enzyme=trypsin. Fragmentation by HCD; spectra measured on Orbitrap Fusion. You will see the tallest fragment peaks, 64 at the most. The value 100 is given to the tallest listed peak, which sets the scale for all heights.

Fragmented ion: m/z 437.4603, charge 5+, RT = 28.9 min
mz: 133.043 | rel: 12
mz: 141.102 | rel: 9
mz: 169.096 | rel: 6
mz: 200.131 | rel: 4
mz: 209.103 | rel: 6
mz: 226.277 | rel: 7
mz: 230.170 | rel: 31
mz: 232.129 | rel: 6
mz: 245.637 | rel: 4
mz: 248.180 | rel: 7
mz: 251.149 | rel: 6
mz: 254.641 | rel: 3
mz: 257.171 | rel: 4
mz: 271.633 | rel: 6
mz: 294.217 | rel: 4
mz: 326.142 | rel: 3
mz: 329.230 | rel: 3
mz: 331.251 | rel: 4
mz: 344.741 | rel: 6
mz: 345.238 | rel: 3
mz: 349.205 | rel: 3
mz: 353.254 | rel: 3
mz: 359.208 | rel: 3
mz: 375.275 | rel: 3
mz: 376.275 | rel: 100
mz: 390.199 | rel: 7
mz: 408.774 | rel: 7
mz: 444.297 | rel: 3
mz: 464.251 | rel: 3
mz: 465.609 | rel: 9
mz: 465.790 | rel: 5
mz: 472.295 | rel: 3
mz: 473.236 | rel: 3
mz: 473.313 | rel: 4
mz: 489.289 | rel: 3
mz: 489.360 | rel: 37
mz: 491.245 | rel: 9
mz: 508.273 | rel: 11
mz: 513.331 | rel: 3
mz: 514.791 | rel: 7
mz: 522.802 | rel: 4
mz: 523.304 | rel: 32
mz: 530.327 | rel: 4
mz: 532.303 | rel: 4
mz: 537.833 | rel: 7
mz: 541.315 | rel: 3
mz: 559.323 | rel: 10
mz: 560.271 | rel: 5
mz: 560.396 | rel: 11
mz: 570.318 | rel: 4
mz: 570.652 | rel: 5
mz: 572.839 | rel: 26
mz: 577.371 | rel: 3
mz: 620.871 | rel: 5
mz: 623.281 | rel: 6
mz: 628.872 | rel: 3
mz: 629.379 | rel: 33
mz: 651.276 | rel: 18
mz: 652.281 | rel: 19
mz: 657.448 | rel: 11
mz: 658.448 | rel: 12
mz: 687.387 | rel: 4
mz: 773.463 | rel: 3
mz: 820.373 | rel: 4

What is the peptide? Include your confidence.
{"(+229.16)-K(+229.16)TQNDVLHAENVK(+229.16)": 0.99}

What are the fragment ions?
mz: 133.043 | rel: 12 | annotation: ?
mz: 141.102 | rel: 9 | annotation: ?
mz: 169.096 | rel: 6 | annotation: ?
mz: 200.131 | rel: 4 | annotation: ?
mz: 209.103 | rel: 6 | annotation: HA internal
mz: 226.277 | rel: 7 | annotation: ?
mz: 230.170 | rel: 31 | annotation: cleaved tag
mz: 232.129 | rel: 6 | annotation: ?
mz: 245.637 | rel: 4 | annotation: ?
mz: 248.180 | rel: 7 | annotation: ?
mz: 251.149 | rel: 6 | annotation: LH internal
mz: 254.641 | rel: 3 | annotation: ?
mz: 257.171 | rel: 4 | annotation: ?
mz: 271.633 | rel: 6 | annotation: ?
mz: 294.217 | rel: 4 | annotation: b1++
mz: 326.142 | rel: 3 | annotation: ?
mz: 329.230 | rel: 3 | annotation: ?
mz: 331.251 | rel: 4 | annotation: ?
mz: 344.741 | rel: 6 | annotation: b2++
mz: 345.238 | rel: 3 | annotation: ?
mz: 349.205 | rel: 3 | annotation: ?
mz: 353.254 | rel: 3 | annotation: ?
mz: 359.208 | rel: 3 | annotation: ?
mz: 375.275 | rel: 3 | annotation: ?
mz: 376.275 | rel: 100 | annotation: y1+
mz: 390.199 | rel: 7 | annotation: ?
mz: 408.774 | rel: 7 | annotation: b3++
mz: 444.297 | rel: 3 | annotation: ?
mz: 464.251 | rel: 3 | annotation: ?
mz: 465.609 | rel: 9 | annotation: b8+++
mz: 465.790 | rel: 5 | annotation: b4++
mz: 472.295 | rel: 3 | annotation: ?
mz: 473.236 | rel: 3 | annotation: ?
mz: 473.313 | rel: 4 | annotation: ?
mz: 489.289 | rel: 3 | annotation: b9+++
mz: 489.360 | rel: 37 | annotation: ?
mz: 491.245 | rel: 9 | annotation: ?
mz: 508.273 | rel: 11 | annotation: ?
mz: 513.331 | rel: 3 | annotation: ?
mz: 514.791 | rel: 7 | annotation: b5-NH3++
mz: 522.802 | rel: 4 | annotation: ?
mz: 523.304 | rel: 32 | annotation: b5++
mz: 530.327 | rel: 4 | annotation: ?
mz: 532.303 | rel: 4 | annotation: b10+++
mz: 537.833 | rel: 7 | annotation: ?
mz: 541.315 | rel: 3 | annotation: ?
mz: 559.323 | rel: 10 | annotation: ?
mz: 560.271 | rel: 5 | annotation: ?
mz: 560.396 | rel: 11 | annotation: ?
mz: 570.318 | rel: 4 | annotation: b11+++
mz: 570.652 | rel: 5 | annotation: b11+++ isotope
mz: 572.839 | rel: 26 | annotation: b6++
mz: 577.371 | rel: 3 | annotation: ?
mz: 620.871 | rel: 5 | annotation: b7-NH3++
mz: 623.281 | rel: 6 | annotation: ?
mz: 628.872 | rel: 3 | annotation: ?
mz: 629.379 | rel: 33 | annotation: b7++
mz: 651.276 | rel: 18 | annotation: ?
mz: 652.281 | rel: 19 | annotation: ?
mz: 657.448 | rel: 11 | annotation: ?
mz: 658.448 | rel: 12 | annotation: ?
mz: 687.387 | rel: 4 | annotation: ?
mz: 773.463 | rel: 3 | annotation: ?
mz: 820.373 | rel: 4 | annotation: ?

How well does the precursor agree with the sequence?
The m/z calculates to 437.4608, so the error is -1.2 ppm.